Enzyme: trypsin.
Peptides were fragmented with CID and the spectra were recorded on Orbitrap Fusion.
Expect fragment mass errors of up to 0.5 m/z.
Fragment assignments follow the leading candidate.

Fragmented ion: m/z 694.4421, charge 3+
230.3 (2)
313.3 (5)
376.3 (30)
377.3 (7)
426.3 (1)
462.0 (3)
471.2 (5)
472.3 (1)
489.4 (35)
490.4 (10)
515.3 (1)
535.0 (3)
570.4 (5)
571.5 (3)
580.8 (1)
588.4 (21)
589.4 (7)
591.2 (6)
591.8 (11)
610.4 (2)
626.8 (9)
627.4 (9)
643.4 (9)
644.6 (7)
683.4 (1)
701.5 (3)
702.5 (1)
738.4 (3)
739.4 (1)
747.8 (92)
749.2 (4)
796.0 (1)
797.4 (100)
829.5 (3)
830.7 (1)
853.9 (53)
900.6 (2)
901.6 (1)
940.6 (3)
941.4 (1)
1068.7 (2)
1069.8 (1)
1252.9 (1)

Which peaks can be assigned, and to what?
376.3 is y1; 377.3 is y1 isotope; 462.0 is b7-H2O^2+; 489.4 is y2; 490.4 is y2 isotope; 515.3 is b3; 535.0 is b8^2+; 570.4 is y3-H2O; 588.4 is y3; 589.4 is y3 isotope; 591.8 is b9^2+; 626.8 is b10^2+; 643.4 is b4; 701.5 is y4; 702.5 is y4 isotope; 738.4 is b12-H2O^2+; 747.8 is b12^2+; 797.4 is b13^2+; 829.5 is y5; 830.7 is y5 isotope; 853.9 is b14^2+; 900.6 is y6; 901.6 is y6 isotope; 940.6 is b7; 941.4 is b7 isotope; 1068.7 is b8; 1069.8 is b8 isotope

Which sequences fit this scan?
[+229.1629]-TALQPSIQIAQLVLK[+229.1629], probability 99%

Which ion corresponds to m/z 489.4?
m/z 489.4 is assigned as y2, that is, the last 2 residues (LK), charge 1+.

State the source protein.
26S proteasome non-ATPase regulatory subunit 4 (PAPYR_1174, A0ABQ8USA9), residues 257 to 271.